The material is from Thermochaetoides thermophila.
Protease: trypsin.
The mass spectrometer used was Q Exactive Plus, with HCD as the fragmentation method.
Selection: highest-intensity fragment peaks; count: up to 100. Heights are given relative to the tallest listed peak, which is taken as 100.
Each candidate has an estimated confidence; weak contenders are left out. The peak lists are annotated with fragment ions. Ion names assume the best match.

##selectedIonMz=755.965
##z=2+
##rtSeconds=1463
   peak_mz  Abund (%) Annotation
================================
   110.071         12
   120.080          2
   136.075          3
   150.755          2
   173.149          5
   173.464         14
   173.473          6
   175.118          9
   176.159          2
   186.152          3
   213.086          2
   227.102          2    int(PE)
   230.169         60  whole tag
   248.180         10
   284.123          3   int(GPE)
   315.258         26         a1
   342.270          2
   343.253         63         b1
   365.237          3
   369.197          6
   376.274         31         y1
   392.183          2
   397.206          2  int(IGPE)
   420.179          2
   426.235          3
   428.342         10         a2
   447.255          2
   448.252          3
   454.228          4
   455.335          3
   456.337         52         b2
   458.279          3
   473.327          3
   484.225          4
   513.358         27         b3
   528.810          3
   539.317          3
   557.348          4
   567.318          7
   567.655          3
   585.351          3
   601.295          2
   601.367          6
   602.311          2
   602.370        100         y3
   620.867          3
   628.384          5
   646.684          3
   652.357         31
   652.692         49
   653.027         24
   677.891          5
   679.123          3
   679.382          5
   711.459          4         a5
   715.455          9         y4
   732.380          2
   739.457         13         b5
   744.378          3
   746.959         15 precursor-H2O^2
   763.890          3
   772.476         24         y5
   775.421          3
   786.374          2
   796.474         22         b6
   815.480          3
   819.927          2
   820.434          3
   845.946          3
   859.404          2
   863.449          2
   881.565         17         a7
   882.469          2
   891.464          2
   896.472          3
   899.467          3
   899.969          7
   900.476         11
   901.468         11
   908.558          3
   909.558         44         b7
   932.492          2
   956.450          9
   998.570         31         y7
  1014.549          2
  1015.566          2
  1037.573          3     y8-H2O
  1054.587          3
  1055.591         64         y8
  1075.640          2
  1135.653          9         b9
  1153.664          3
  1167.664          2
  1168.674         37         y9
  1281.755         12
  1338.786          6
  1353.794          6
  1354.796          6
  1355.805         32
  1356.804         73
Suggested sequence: [+229.1629]-LIGPEGLPEK[+229.1629] - 99%
Formula: C64[13C]8H121N13[15N]2O19 | Share of listed intensity explained: 57% | Species: Chaetomium thermophilum | Measured neutral mass: 1509.915 Da | Residues whose order the peaks leave open: P4-E5, P8-E9